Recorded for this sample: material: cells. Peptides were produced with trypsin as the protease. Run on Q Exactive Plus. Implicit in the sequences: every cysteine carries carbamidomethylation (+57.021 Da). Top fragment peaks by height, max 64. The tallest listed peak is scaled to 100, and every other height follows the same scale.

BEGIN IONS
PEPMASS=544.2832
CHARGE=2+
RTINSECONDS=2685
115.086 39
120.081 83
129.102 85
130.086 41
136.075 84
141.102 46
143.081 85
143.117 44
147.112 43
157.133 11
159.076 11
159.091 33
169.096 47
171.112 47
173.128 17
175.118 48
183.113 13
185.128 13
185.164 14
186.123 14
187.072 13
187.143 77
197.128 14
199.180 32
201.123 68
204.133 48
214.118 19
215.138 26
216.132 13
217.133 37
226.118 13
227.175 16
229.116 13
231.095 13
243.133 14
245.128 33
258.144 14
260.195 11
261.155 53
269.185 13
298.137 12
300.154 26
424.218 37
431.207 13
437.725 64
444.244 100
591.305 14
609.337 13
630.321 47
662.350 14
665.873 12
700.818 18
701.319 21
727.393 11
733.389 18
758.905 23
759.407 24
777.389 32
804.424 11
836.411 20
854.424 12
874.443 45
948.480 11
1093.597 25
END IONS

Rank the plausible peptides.
AAAPFWPAEK
Confidence in the match: 99%

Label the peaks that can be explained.
a2 = 115.086, imm F = 120.081, y1-H2O = 129.102, y1-NH3 = 130.086, b2 = 143.081, y1 = 147.112, imm W = 159.091, a3 = 186.123, b3 = 214.118, y2-H2O = 258.144, PAE internal = 298.137, PFW internal = 431.207, y7++ = 437.725, y4 = 444.244, y5 = 630.321, y6 = 777.389, y7 = 874.443

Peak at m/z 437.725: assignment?
You are looking at y7++ at m/z 437.725, which corresponds to the last 7 residues (PFWPAEK), charge 2+.

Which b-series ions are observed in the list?
b2 and b3.

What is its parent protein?
peptide-methionine (S)-S-oxide reductase (PTTT1_LOCUS8420, A0A8J9S1A9), residues 131 to 140.

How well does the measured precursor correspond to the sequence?
The m/z should be 544.2822 in theory, so the error is +1.9 ppm.